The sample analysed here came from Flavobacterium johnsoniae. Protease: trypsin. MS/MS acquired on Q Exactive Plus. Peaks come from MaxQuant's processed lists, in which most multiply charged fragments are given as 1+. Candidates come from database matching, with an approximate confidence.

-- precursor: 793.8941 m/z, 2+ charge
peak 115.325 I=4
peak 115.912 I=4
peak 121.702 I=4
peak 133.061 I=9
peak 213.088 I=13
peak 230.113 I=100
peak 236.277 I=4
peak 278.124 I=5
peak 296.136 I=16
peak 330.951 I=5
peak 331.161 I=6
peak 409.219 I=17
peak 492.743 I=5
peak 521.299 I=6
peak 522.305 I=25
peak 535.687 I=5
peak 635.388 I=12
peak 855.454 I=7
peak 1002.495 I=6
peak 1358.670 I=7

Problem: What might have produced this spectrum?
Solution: ASHILIGYEGSQTPN
Estimated confidence: 99%
Could also be: none

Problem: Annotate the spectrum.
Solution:
mz,ion
133.061,y1
230.113,y2
331.161,y3
296.136,b3
409.219,b4
522.305,b5
635.388,b6
213.088,y2-NH3
278.124,b3-H2O

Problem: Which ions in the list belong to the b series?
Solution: b3, b4, b5 and b6.